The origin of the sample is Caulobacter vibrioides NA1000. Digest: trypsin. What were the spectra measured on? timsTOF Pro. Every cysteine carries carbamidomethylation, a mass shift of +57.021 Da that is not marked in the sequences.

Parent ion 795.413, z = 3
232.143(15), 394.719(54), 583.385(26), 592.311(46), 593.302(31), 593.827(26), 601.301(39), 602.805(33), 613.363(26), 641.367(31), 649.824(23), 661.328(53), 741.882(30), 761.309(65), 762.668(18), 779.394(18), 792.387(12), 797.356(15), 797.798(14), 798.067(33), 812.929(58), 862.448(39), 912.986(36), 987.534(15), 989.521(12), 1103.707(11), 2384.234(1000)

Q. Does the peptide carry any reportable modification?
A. The answer is no.

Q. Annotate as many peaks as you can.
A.
232.14: y2 +GR
661.33: y6
987.53: y9 +QVV
741.88: y14^2
641.37: b5
394.72: b6^2 +F
989.52: b8 +NS
601.30: b10^2 +PD
649.82: b11^2 +P
812.93: b14^2 +VQV
862.45: b15^2 +V
912.99: b16^2 +T
2384.23: precursor

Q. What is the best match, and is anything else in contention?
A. IKRNEFNSPDPVQVVTAEQGR (confidence 0.99)

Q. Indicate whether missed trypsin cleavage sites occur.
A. Cleavage did not occur after K2 and R3; the total is 2.

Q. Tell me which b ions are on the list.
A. b5, b6, b8, b10, b11, b14, b15 and b16.